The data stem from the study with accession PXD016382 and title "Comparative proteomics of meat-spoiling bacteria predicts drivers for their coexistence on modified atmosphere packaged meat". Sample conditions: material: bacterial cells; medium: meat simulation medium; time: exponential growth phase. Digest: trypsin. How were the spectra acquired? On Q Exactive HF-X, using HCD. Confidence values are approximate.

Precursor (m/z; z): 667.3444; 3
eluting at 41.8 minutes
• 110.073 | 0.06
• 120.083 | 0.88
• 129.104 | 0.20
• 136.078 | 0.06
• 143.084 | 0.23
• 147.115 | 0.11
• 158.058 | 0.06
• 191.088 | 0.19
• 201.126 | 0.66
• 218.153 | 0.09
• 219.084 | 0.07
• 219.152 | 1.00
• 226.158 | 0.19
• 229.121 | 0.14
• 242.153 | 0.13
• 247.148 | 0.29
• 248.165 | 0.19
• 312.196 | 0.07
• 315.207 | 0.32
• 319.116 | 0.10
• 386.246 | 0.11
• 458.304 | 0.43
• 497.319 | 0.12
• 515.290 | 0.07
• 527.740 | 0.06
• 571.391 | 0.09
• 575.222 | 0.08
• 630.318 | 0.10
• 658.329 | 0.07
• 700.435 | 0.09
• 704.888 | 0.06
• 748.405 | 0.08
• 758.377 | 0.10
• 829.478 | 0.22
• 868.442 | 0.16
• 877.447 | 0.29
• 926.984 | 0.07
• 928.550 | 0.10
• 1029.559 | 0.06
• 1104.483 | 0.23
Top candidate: FVEESHNQTVEELPITK
Confidence: confident, 99%
Alternatives: none close
Chemical formula: C88H138N22O31 | Matched intensity: 69%
Fragment annotation:
| m/z | ion |
|---|---|
| 147.115 | y1 |
| 248.165 | y2 |
| 458.304 | y4 |
| 571.391 | y5 |
| 700.435 | y6 |
| 829.478 | y7 |
| 928.550 | y8 |
| 704.888 | y12^2 |
| 748.405 | y13^2 |
| 877.447 | y15^2 |
| 926.984 | y16^2 |
| 247.148 | b2 |
| 129.104 | y1-18 |
| 868.442 | y15-18^2 |
| 527.740 | b9-18^2 |
| 219.152 | a2 |
| 201.126 | int TV |
| 229.121 | int VE |
| 312.196 | int PIT |
| 110.073 | Imm-H |
| 120.083 | Imm-F |